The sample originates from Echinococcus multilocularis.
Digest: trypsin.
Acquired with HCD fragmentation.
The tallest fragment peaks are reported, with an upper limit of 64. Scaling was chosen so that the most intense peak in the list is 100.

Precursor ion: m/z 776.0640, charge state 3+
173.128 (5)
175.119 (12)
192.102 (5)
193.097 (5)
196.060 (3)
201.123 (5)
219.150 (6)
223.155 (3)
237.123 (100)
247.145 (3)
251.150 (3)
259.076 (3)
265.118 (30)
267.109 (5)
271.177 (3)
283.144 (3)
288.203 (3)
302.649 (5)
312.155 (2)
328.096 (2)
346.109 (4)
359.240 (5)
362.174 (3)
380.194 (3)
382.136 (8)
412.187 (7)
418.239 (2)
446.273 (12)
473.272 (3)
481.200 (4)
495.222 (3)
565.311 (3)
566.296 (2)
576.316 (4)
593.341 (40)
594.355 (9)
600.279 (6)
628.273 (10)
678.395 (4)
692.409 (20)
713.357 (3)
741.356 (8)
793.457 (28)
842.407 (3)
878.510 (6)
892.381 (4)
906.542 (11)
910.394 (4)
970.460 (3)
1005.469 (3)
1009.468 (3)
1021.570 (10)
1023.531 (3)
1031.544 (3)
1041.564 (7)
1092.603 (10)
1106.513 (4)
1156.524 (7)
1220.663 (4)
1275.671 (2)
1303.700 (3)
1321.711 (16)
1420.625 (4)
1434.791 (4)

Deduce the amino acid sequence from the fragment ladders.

Charge 3+ and m/z 776.0640 put the neutral mass of the precursor at 2325.170 Da.

y series, read from the C-terminus, starting from water plus a proton (19.018):
y1 175.119: +156.101 = R
y2 288.203: +113.084 = L/I
y3 359.240: +71.037 = A
y4 446.273: +87.033 = S
y5 593.341: +147.068 = F
y6 692.409: +99.068 = V
y7 793.457: +101.048 = T
y8 906.542: +113.085 = L/I
y9 1021.570: +115.028 = D
y10 1092.603: +71.033 = A
y11 1220.663: +128.060 = Q
y12 1321.711: +101.048 = T
y13 1434.791: +113.080 = L/I
The whole peptide (MH+) lies 891.39 above the last y ion, matching a gap of unknown composition

b ions, from the N-terminus, starting at a proton (1.007):
b2 265.118: +264.111 = a gap that may be T + Y (this step gives no order)
b3 412.187: +147.069 = F
b(n) 892.381: +480.194 = a gap of unknown composition
b(n) 1005.469: +113.088 = L/I
b(n) 1106.513: +101.044 = T
b(n) 1420.625: +314.112 = a gap of unknown composition

Result: <264.111>F<480.194>LTQADLTVFSALR, incomplete where a mass is shown. Read L as L or I.

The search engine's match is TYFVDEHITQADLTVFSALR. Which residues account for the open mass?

The gap of 264.111 is TY, calculated 264.111.
The gap of 480.194 is VDEH, calculated 480.197.
Peptide mass: 2325.164 Da (calculated).

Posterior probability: 99%
Matched peaks: 173.128 [internal TV-CO], 175.119 [y1], 201.123 [internal TV], 219.150 [internal FV-CO], 223.155 [internal HI-CO], 237.123 [a2], 247.145 [internal FV], 251.150 [internal HI], 265.118 [b2], 267.109 [internal EH], 271.177 [y2-NH3], 288.203 [y2], 359.240 [y3], 362.174 [internal FVD], 380.194 [internal EHI], 382.136 [internal DEH], 412.187 [b3], 446.273 [y4], 481.200 [internal VDEH], 495.222 [internal DEHI], 576.316 [y5-NH3], 593.341 [y5], 692.409 [y6], 793.457 [y7], 892.381 [b7], 906.542 [y8], 1005.469 [b8], 1021.570 [y9], 1031.544 [y18++], 1092.603 [y10], 1106.513 [b9], 1220.663 [y11], 1303.700 [y12-H2O], 1321.711 [y12], 1420.625 [b12], 1434.791 [y13]